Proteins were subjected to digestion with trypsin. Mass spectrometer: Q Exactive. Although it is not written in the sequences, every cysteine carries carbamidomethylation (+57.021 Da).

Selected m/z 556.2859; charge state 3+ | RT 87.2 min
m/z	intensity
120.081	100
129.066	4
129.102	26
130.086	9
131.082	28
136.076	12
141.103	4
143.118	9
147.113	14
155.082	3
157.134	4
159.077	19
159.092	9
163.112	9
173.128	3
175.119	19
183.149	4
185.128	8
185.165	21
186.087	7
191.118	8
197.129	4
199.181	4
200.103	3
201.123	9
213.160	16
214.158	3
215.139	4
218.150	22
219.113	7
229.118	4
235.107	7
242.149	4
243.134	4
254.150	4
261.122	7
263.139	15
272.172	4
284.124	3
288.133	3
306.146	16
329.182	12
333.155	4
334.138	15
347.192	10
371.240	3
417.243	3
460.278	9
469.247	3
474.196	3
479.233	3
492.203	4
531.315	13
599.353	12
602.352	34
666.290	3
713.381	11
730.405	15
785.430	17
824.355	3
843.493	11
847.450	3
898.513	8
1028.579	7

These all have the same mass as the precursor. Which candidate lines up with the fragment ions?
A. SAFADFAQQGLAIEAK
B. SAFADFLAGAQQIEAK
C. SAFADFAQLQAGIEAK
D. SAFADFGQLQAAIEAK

Answer: D (SAFADFGQLQAAIEAK). Matching b and y ions: 9 for A, 8 for B, 8 for C and 12 for D.

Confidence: very high
Peak assignments:
147.113,y1
218.150,y2
347.192,y3
460.278,y4
531.315,y5
602.352,y6
730.405,y7
843.493,y8
1028.579,y10
159.077,b2
306.146,b3
824.355,b8
129.102,y1-H2O
130.086,y1-NH3
201.123,y2-NH3
329.182,y3-H2O
713.381,y7-NH3
288.133,b3-H2O
474.196,b5-H2O
131.082,a2
157.134,int AI-CO
185.128,int AI
186.087,int GQ
191.118,int AF-CO
200.103,int QA
215.139,int IE-CO
219.113,int AF
242.149,int QL
243.134,int IE
333.155,int FGQ
334.138,int FAD
120.081,Imm-F